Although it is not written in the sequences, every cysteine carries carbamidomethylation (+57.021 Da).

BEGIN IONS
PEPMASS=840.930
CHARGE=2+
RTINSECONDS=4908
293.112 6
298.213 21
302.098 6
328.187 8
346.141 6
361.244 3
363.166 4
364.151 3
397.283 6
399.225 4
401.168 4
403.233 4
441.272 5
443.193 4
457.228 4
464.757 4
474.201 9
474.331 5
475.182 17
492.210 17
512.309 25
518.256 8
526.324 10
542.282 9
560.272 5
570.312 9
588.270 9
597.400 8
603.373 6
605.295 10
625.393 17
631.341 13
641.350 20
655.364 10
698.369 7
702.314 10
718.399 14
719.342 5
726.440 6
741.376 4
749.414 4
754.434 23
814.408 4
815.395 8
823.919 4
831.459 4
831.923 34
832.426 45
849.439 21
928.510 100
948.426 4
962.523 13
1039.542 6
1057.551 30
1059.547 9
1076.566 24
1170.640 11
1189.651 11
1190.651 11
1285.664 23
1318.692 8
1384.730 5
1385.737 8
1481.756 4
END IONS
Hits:
  QAYEINLMDELTLK (confidence 99%)
Modified residues: none
Explained intensity: 41%
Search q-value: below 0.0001
Residues the ladder does not order: Q1-A2, T12-K14
Assigned peaks: y3+ = 361.244, y4+ = 474.331, y5+ = 603.373, y6+ = 718.399, y7+ = 849.439, y8+ = 962.523, y9+ = 1076.566, y10+ = 1189.651, y11+ = 1318.692, y12+ = 1481.756, y12++ = 741.376, b3+ = 363.166, b4+ = 492.210, b5+ = 605.295, b6+ = 719.342, b7+ = 832.426, y9-NH3+ = 1059.547, b3-NH3+ = 346.141, b4-H2O+ = 474.201, b4-NH3+ = 475.182, b5-NH3+ = 588.270, b6-NH3+ = 702.314, b7-H2O+ = 814.408, b7-NH3+ = 815.395, precursor-H2O++ = 831.923, AYE internal = 364.151, y10+ M+1 = 1190.651

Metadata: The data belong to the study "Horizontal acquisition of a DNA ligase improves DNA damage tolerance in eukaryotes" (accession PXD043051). Organism of origin: Adineta vaga. Conditions of this sample: material: whole animal soluble protein extract. Proteins were cut into peptides with trypsin. Which instrument? timsTOF Pro.